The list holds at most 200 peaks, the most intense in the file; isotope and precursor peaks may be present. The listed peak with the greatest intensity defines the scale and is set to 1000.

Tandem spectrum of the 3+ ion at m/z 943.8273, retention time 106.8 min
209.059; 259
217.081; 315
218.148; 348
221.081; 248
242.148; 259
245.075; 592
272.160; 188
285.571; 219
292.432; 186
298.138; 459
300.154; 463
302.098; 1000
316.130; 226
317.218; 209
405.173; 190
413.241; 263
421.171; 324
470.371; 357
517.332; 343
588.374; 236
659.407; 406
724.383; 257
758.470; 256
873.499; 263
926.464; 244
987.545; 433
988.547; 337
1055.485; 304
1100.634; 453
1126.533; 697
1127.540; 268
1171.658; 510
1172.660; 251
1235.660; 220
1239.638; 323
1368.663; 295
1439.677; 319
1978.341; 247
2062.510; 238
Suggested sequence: ADILMFNVESPAELQAINDVAASLGLK
Confidence: 90%
Monoisotopic mass: 2828.4630 Da | Mass error: -1.0 ppm | Matched intensity: 41% | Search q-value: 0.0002 | Source protein: Diaminopimelate decarboxylase (lysA, A0A0K2G781) | Location: 117-143 | Organism: Nitrospira moscoviensis | Measured neutral mass: 2828.460 Da
Peak assignments: [(242.148, "int VAA"), (272.160, "a3"), (298.138, "int PAE"), (300.154, "b3"), (317.218, "y3"), (413.241, "b4"), (517.332, "y5"), (588.374, "y6"), (659.407, "y7"), (758.470, "y8"), (873.499, "y9"), (987.545, "y10"), (988.547, "y10 13C"), (1100.634, "y11"), (1171.658, "y12"), (1172.660, "y12 13C")]

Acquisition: Sample source (organism): Nitrospira moscoviensis. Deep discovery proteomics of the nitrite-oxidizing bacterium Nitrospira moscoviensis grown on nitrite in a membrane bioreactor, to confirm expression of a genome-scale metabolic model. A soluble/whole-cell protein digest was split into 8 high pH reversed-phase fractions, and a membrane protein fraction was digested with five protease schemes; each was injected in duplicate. enzyme=trypsin. Instrument | Q Exactive.